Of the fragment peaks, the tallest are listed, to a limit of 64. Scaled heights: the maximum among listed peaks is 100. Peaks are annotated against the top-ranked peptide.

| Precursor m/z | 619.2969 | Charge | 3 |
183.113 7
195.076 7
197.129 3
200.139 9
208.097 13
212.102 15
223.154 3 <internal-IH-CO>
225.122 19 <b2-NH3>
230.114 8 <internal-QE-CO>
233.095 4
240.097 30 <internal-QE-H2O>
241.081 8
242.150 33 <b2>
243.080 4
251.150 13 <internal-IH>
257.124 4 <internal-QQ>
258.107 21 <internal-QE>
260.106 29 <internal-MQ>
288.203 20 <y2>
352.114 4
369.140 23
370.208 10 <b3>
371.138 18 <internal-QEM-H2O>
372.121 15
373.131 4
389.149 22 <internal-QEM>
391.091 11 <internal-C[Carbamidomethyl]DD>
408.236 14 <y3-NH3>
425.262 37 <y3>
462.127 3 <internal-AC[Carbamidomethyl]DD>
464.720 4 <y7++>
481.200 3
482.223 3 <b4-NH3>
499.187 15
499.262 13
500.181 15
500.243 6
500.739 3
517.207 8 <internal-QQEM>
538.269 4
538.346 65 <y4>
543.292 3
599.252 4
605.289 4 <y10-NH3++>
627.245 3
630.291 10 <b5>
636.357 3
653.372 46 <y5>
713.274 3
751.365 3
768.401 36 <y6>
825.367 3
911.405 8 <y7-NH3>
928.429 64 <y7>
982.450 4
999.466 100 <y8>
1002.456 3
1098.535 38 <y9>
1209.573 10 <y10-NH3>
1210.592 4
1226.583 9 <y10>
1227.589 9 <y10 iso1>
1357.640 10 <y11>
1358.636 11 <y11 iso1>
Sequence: LQQEMQVAC[Carbamidomethyl]DDIHLR
Conf.: 99%
Modified residues: carbamidomethylation on C9 | Chemical formula: C76H126N24O26S2 | Theoretical neutral mass: 1854.8717 Da | Bonds covered: 12 of 14 | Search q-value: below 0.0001 | Source protein: Uncharacterized protein (LMXM_26_2250, E9AYK5) | Measured neutral mass: 1854.869 Da | Residues the ladder does not order: L1-Q2, L14-R15

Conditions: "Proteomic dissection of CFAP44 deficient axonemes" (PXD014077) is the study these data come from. Organism of origin: Leishmania mexicana MHOM/GT/2001/U1103. Sample conditions: strain: MHOM/GT/2001/U1103 Cas9 T7; material: flagellar skeletons (axonemes) of promastigotes; genotype: parental (Cas9 T7); extract: detergent- and salt-insoluble flagellar skeleton fraction. Proteolysis: trypsin. Fragmentation by HCD; spectra measured on Q Exactive.